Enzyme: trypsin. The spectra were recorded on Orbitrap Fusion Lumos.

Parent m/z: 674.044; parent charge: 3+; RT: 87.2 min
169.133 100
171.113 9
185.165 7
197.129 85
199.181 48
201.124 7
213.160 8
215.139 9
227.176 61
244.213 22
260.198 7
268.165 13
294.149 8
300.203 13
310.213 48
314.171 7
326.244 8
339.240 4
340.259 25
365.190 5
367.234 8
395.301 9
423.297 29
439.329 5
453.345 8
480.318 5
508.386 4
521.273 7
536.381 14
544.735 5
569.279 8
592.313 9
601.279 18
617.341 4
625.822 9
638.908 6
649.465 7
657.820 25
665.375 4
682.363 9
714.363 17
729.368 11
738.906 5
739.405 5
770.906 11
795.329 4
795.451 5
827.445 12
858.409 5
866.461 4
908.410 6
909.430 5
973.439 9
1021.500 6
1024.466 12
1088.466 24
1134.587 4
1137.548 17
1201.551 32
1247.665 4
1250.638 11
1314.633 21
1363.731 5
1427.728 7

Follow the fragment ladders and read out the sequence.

Precursor neutral mass is 2019.110 Da (m/z 674.044, charge state 3+).

The y ladder begins at 19.018 (water plus a proton) and is read from the C-terminus:
y2 294.149: +275.131 = a mass that would fit F + Q, or K + M(+15.99)
y4 521.273: +227.124 = a mass that would fit A + R, or L/I + N, or Q + V
y5 592.313: +71.040 = A
y6 729.368: +137.055 = H
y7 858.409: +129.041 = E
y8 973.439: +115.030 = D
y9 1088.466: +115.027 = D
y10 1201.551: +113.085 = L/I
y11 1314.633: +113.082 = L/I
y12 1427.728: +113.095 = L/I
How far from the last y ion to MH+? 592.39 = a gap that this step does not resolve

b ladder, starting at 1.007 for a proton, read from the N-terminus:
b2 171.113: +170.106 = a mass that would fit A + V, or G + L/I
b3 268.165: +97.052 = P
b4 367.234: +99.069 = V
b5 480.318: +113.084 = L/I

From b 480.318, y 1427.728 and the neutral mass: 113.08 = L/I

Reading, N- to C-terminus: [170.106 Da]PVLLLLLDDEHA[227.124 Da][275.131 Da] (unresolved stretches are given as masses). Any L could be I.

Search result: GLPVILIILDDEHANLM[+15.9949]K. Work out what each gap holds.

170.106 Da is GL, whose residues add up to 170.106.
227.124 Da is NL, whose residues add up to 227.127.
275.131 Da is M[+15.9949]K, whose residues add up to 275.130.
Peptide mass: 2019.107 Da (calculated).

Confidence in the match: almost certain
Assignments: [(294.149, "y2"), (521.273, "y4"), (592.313, "y5"), (729.368, "y6"), (365.190, "y6^2+"), (858.409, "y7"), (973.439, "y8"), (1088.466, "y9"), (544.735, "y9^2+"), (1201.551, "y10"), (601.279, "y10^2+"), (1314.633, "y11"), (657.820, "y11^2+"), (1427.728, "y12"), (714.363, "y12^2+"), (770.906, "y13^2+"), (827.445, "y14^2+"), (617.341, "y16^3+"), (171.113, "b2"), (268.165, "b3"), (367.234, "b4"), (480.318, "b5"), (665.375, "y6-64"), (1024.466, "y9-64"), (1137.548, "y10-64"), (569.279, "y10-64^2+"), (1250.638, "y11-64"), (625.822, "y11-64^2+"), (682.363, "y12-64^2+"), (738.906, "y13-64^2+"), (795.451, "y14-64^2+"), (339.240, "a4"), (310.213, "internal-LPV"), (326.244, "internal-VIL"), (340.259, "internal-ILI"), (423.297, "internal-LPVI"), (439.329, "internal-VILI"), (453.345, "internal-ILII"), (536.381, "internal-PVILI"), (649.465, "internal-PVILII"), (739.405, "y13-64^2+ M+1")]